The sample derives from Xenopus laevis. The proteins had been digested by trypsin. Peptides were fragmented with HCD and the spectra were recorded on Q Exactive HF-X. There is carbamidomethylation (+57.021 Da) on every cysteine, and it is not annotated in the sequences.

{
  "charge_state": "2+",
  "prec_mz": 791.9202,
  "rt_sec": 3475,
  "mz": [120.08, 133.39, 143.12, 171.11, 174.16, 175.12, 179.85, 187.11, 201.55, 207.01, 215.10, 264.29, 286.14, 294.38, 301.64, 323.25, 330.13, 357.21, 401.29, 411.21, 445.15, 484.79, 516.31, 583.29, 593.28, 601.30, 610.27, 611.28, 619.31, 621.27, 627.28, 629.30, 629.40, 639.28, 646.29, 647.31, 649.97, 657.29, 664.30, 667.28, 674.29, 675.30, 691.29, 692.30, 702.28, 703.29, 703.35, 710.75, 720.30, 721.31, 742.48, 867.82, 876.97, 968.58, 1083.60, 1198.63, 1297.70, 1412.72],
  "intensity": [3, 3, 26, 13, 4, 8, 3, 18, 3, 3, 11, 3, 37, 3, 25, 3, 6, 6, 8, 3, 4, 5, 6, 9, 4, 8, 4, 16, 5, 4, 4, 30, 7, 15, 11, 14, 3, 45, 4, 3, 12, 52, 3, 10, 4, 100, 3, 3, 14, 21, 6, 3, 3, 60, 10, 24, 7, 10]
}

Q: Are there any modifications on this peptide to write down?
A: No, none.

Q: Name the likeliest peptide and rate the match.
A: AVDVDDPELLDLLR, probability 99%

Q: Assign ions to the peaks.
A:
- a2, 143.12
- b2, 171.11
- y1, 175.12
- b3, 286.14
- internal DVD, 330.13
- y3, 401.29
- internal DVDD, 445.15
- y8 2+, 484.79
- y4, 516.31
- y5, 629.40
- y6, 742.48
- y8, 968.58
- y9, 1083.60
- y10, 1198.63
- y11, 1297.70
- y12, 1412.72

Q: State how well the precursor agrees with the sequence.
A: The calculated m/z equals 791.9198; accordingly, the error equals +0.5 ppm.

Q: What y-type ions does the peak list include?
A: y1, y3, y4, y5, y6, y8, y9, y10, y11 and y12.